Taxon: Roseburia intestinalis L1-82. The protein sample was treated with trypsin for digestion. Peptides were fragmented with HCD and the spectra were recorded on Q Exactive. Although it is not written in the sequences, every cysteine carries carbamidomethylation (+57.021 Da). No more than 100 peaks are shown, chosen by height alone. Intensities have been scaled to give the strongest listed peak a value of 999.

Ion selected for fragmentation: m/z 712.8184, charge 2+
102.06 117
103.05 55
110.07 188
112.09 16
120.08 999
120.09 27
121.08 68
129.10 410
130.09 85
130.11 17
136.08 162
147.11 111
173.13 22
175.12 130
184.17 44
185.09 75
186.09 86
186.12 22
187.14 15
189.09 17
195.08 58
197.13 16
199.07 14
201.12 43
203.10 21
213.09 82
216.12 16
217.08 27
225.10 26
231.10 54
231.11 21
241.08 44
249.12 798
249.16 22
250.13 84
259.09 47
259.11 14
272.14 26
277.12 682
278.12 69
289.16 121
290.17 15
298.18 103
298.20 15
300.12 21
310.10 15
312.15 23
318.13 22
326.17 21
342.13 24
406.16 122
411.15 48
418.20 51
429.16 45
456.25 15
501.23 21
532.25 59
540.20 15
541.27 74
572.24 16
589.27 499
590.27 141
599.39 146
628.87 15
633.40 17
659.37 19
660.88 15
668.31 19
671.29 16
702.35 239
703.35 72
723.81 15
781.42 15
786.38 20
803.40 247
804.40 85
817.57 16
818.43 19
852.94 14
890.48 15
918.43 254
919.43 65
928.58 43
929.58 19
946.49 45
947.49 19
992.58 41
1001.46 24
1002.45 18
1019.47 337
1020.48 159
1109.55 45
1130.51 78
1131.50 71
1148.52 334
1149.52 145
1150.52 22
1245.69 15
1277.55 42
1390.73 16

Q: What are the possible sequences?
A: FEETDTLGNENR
Confidence: 99%
Close rivals: nothing close

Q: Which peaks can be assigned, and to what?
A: immonium E 102.06 | immonium R-NH3 112.09 | immonium F 120.08 | immonium F iso1 121.08 | y1 175.12 | internal-TD-CO 189.09 | internal-TD-H2O 199.07 | internal-ET-CO 203.10 | internal-ET-H2O 213.09 | internal-TD 217.08 | internal-ET 231.10 | internal-EE-H2O 241.08 | a2 249.12 | a2 iso1 250.13 | internal-EE 259.09 | b2-H2O 259.11 | y2-NH3 272.14 | b2 277.12 | b2 iso1 278.12 | y2 289.16 | y2 iso1 290.17 | internal-TDT-H2O 300.12 | internal-TDT 318.13 | b3 406.16 | y3 418.20 | y9-H2O++ 501.23 | y4 532.25 | y5-NH3 572.24 | y5 589.27 | y5 iso1 590.27 | y6 702.35 | y6 iso1 703.35 | y7-NH3 786.38 | y7 803.40 | y7 iso1 804.40 | y8 918.43 | y8 iso1 919.43 | y9-H2O 1001.46 | y9-NH3 1002.45 | y9 1019.47 | y9 iso1 1020.48 | y10-H2O 1130.51 | y10-H2O iso1 1131.50 | y10 1148.52 | y10 iso1 1149.52 | y10 iso2 1150.52 | y11 1277.55

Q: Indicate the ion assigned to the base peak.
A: Peak at m/z 120.08, assigned immonium F: the immonium ion of phenylalanine.